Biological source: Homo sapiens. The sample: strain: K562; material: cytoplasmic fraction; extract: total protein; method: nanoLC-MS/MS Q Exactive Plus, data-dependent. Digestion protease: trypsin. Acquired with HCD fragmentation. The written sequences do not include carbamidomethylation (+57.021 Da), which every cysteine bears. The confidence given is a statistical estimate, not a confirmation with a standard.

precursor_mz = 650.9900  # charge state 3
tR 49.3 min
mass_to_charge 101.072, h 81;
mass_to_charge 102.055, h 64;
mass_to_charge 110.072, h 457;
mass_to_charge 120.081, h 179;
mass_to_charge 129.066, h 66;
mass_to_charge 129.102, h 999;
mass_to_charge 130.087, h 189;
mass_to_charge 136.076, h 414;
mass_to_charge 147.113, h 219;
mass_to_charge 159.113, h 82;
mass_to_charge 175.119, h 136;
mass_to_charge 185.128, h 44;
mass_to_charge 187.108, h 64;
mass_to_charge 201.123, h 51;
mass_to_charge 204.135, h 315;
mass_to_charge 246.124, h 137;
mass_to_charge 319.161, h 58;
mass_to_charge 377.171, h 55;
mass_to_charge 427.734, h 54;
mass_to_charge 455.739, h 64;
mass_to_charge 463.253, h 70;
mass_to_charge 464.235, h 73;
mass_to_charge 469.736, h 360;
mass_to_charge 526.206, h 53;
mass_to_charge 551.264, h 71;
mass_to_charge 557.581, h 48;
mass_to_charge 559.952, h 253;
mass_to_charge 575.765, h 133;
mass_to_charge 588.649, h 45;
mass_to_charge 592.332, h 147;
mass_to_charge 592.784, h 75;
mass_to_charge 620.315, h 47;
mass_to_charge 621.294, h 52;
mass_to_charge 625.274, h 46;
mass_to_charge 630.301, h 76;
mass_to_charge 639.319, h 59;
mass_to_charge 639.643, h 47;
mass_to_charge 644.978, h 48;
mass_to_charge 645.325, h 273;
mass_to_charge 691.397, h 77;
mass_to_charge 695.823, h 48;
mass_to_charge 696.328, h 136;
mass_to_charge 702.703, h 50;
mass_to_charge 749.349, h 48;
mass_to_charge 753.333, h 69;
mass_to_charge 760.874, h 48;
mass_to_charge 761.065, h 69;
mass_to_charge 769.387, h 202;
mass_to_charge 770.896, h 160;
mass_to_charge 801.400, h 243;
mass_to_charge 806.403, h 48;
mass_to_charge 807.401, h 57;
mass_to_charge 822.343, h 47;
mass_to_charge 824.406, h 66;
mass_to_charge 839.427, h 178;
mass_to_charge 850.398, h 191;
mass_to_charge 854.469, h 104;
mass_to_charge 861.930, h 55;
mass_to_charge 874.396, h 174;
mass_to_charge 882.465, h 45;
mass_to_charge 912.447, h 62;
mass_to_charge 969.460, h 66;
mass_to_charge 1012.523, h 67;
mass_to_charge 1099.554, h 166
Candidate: SWHDVQVSSAYVKTSEK
Conf.: 99%
Next best: none
Theoretical neutral mass: 1949.9483 Da | Error: -0.1 ppm | Intensity explained: 54% | Protein match: Tumor protein D54 (TPD52L2, O43399) | Position in protein: 96-112 | Organism: Homo sapiens
Assignments:
mass_to_charge 101.072, h 81, id immonium Q;
mass_to_charge 102.055, h 64, id immonium E;
mass_to_charge 110.072, h 457, id immonium H;
mass_to_charge 120.081, h 179, id unassigned;
mass_to_charge 129.066, h 66, id unassigned;
mass_to_charge 129.102, h 999, id y1-18;
mass_to_charge 130.087, h 189, id y1-17;
mass_to_charge 136.076, h 414, id immonium Y;
mass_to_charge 147.113, h 219, id y1;
mass_to_charge 159.113, h 82, id unassigned;
mass_to_charge 175.119, h 136, id unassigned;
mass_to_charge 185.128, h 44, id unassigned;
mass_to_charge 187.108, h 64, id unassigned;
mass_to_charge 201.123, h 51, id unassigned;
mass_to_charge 204.135, h 315, id unassigned;
mass_to_charge 246.124, h 137, id a2;
mass_to_charge 319.161, h 58, id unassigned;
mass_to_charge 377.171, h 55, id b6^2;
mass_to_charge 427.734, h 54, id y7^2;
mass_to_charge 455.739, h 64, id unassigned;
mass_to_charge 463.253, h 70, id y8^2;
mass_to_charge 464.235, h 73, id y4;
mass_to_charge 469.736, h 360, id unassigned;
mass_to_charge 526.206, h 53, id b4;
mass_to_charge 551.264, h 71, id unassigned;
mass_to_charge 557.581, h 48, id unassigned;
mass_to_charge 559.952, h 253, id y15^3;
mass_to_charge 575.765, h 133, id unassigned;
mass_to_charge 588.649, h 45, id unassigned;
mass_to_charge 592.332, h 147, id y5;
mass_to_charge 592.784, h 75, id unassigned;
mass_to_charge 620.315, h 47, id unassigned;
mass_to_charge 621.294, h 52, id unassigned;
mass_to_charge 625.274, h 46, id b5;
mass_to_charge 630.301, h 76, id unassigned;
mass_to_charge 639.319, h 59, id unassigned;
mass_to_charge 639.643, h 47, id unassigned;
mass_to_charge 644.978, h 48, id prec-18^3;
mass_to_charge 645.325, h 273, id prec-17^3;
mass_to_charge 691.397, h 77, id y6;
mass_to_charge 695.823, h 48, id unassigned;
mass_to_charge 696.328, h 136, id unassigned;
mass_to_charge 702.703, h 50, id unassigned;
mass_to_charge 749.349, h 48, id unassigned;
mass_to_charge 753.333, h 69, id b6;
mass_to_charge 760.874, h 48, id unassigned;
mass_to_charge 761.065, h 69, id unassigned;
mass_to_charge 769.387, h 202, id unassigned;
mass_to_charge 770.896, h 160, id y14^2;
mass_to_charge 801.400, h 243, id unassigned;
mass_to_charge 806.403, h 48, id unassigned;
mass_to_charge 807.401, h 57, id unassigned;
mass_to_charge 822.343, h 47, id unassigned;
mass_to_charge 824.406, h 66, id unassigned;
mass_to_charge 839.427, h 178, id y15^2;
mass_to_charge 850.398, h 191, id unassigned;
mass_to_charge 854.469, h 104, id y7;
mass_to_charge 861.930, h 55, id unassigned;
mass_to_charge 874.396, h 174, id unassigned;
mass_to_charge 882.465, h 45, id unassigned;
mass_to_charge 912.447, h 62, id unassigned;
mass_to_charge 969.460, h 66, id unassigned;
mass_to_charge 1012.523, h 67, id y9;
mass_to_charge 1099.554, h 166, id y10